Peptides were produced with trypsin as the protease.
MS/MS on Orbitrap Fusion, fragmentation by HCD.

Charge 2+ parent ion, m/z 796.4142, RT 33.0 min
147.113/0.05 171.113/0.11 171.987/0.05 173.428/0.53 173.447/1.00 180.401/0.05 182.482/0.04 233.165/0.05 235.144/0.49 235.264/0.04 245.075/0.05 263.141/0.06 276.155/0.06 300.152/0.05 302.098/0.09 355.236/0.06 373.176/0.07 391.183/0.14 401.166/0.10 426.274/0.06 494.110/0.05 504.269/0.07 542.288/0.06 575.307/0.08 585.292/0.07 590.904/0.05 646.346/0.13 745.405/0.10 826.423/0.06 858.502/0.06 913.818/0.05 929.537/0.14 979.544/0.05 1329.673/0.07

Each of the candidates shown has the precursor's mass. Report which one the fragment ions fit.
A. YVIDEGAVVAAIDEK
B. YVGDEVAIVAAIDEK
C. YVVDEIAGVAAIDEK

Candidate B. b and y ions that find a matching peak: 9 for A, 11 for B and 9 for C.

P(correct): 0.99
Assignments: 147.113 y1 | 235.144 a2 | 263.141 b2 | 276.155 y2 | 302.098 internal GDE | 355.236 internal AIVA | 373.176 y3-H2O | 391.183 y3 | 401.166 internal VGDE | 504.269 y4 | 575.307 y5 | 646.346 y6 | 745.405 y7 | 858.502 y8 | 929.537 y9 | 1329.673 y13